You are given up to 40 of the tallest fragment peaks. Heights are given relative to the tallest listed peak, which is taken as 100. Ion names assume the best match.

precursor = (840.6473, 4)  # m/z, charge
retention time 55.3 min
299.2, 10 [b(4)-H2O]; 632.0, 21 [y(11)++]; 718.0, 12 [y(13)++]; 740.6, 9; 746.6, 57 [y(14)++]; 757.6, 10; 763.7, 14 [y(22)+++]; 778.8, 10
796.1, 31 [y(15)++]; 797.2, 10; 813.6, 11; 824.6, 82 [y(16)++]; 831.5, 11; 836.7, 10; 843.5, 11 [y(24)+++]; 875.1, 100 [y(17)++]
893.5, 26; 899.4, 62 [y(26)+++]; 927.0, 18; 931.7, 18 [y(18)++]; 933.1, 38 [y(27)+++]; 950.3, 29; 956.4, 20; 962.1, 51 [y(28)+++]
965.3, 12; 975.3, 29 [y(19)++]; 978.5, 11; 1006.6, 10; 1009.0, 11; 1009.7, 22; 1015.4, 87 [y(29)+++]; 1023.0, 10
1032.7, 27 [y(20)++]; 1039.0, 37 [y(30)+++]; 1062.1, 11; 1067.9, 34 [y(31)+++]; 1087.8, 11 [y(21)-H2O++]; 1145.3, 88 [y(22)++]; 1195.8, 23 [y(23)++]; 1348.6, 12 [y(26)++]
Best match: SASAC[Carbamidomethyl]STPAHTPQDSLTGVGGDVQEAFAQGTRR
Reliability: very high
Mods: carbamidomethylation on C5; Calculated mass: 3358.5596 Da; Intensity explained: 77%; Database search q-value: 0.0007; Taxon: Pogona vitticeps; Order taken from the database: S1-A2, P8-A9, P12-Q13, G21-D22, V23-R33

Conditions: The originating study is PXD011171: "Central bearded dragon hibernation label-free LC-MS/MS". The origin of the sample is Pogona vitticeps. The proteins underwent trypsin digestion. Analysis was carried out on Orbitrap Fusion Lumos. Low-resolution MS/MS; allow 0.5 m/z on fragment masses.